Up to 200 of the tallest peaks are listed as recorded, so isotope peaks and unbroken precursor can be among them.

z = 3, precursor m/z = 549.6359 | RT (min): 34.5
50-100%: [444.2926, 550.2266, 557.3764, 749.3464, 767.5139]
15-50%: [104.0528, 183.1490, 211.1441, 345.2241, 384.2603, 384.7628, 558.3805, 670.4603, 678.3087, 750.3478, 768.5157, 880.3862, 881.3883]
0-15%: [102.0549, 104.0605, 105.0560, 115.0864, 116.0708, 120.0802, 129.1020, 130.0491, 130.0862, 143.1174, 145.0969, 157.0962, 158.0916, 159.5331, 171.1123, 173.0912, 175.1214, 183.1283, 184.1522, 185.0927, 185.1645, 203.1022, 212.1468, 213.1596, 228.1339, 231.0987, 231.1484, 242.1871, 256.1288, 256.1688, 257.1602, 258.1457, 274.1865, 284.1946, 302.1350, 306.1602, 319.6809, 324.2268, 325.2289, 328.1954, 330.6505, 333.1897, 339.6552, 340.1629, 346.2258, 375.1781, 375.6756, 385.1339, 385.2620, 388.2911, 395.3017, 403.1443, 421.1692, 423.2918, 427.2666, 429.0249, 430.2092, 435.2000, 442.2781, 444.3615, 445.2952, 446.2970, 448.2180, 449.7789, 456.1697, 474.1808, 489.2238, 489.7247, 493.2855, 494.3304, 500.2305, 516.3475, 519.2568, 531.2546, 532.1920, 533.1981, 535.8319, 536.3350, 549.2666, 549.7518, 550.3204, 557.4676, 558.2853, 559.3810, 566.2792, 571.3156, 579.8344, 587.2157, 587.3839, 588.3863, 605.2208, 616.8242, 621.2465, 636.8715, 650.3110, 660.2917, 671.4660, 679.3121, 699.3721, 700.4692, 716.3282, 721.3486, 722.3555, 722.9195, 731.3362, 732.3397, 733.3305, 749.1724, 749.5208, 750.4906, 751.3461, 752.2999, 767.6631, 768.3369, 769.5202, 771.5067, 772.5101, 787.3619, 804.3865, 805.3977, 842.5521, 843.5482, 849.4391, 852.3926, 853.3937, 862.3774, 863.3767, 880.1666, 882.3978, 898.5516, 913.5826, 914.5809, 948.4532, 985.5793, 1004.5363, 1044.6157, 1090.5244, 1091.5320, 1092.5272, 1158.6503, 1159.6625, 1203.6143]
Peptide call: KFGDTEAMPLLVAVR
Confidence in the match: 99%
Next best: none close
Share of listed intensity explained: 76%; Cleavages seen: 11 of 14; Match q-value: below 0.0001; Protein: Pyruvate, phosphate dikinase (Amuc_1974, B2UNS1); Location: 94-108; Species: Akkermansia muciniphila; Measured neutral mass: 1645.886 Da; Order not fixed by the main ion series: K1-G3, T5-E6
Annotated peaks: 175.1214 y1+, 274.1865 y2+, 345.2241 y3+, 444.2926 y4+, 557.3764 y5+, 670.4603 y6+, 767.5139 y7+, 384.2603 y7++, 898.5516 y8+, 449.7789 y8++, 333.1897 b3+, 448.2180 b4+, 678.3087 b6+, 339.6552 b6++, 749.3464 b7+, 375.1781 b7++, 880.3862 b8+, 489.2238 b9++, 1090.5244 b10+, 1203.6143 b11+, 158.0916 y1-NH3+, 257.1602 y2-NH3+, 328.1954 y3-NH3+, 427.2666 y4-NH3+, 750.4906 y7-NH3+, 430.2092 b4-H2O+, 531.2546 b5-H2O+, 660.2917 b6-H2O+, 330.6505 b6-H2O++, 731.3362 b7-H2O+, 862.3774 b8-H2O+, 650.3110 a6+, 721.3486 a7+, 852.3926 a8+, 143.1174 internal-VA-CO, 171.1123 internal-VA, 183.1490 internal-PL-CO, 185.1645 internal-LV-CO, 203.1022 internal-TE-CO, 211.1441 internal-PL, 213.1596 internal-LV, 231.0987 internal-TE, 284.1946 internal-LVA, 302.1350 internal-TEA, 324.2268 internal-PLL, 403.1443 internal-GDTE, 421.1692 internal-FGDT, 494.3304 internal-PLLVA, 102.0549 imm E, 104.0528 imm M, 120.0802 imm F, 105.0560 imm M isotope, 184.1522 internal-PL-CO isotope, 212.1468 internal-PL isotope, 325.2289 internal-PLL isotope, 346.2258 y3+ isotope, 384.7628 y7++ isotope, 385.2620 y7++ 2nd isotope, 445.2952 y4+ isotope, 446.2970 y4+ 2nd isotope, 489.7247 b9++ isotope, 558.3805 y5+ isotope, 559.3810 y5+ 2nd isotope, 671.4660 y6+ isotope, 679.3121 b6+ isotope, 722.3555 a7+ isotope, 732.3397 b7-H2O+ isotope, 750.3478 b7+ isotope, 751.3461 b7+ 2nd isotope, 768.5157 y7+ isotope, 769.5202 y7+ 2nd isotope, 853.3937 a8+ isotope, 863.3767 b8-H2O+ isotope, 881.3883 b8+ isotope, 882.3978 b8+ 2nd isotope, 1091.5320 b10+ isotope, 1092.5272 b10+ 2nd isotope

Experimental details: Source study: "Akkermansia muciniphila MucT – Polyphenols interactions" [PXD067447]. The material is from Akkermansia muciniphila ATCC BAA-835. Experimental condition: strain: MucT (ATCC BAA-835); material: cells; medium: basal medium; treatment: vehicle control; time: 21 h. The protease used was trypsin. The fragmentation method was HCD, and the measurements were made on Orbitrap Exploris 480.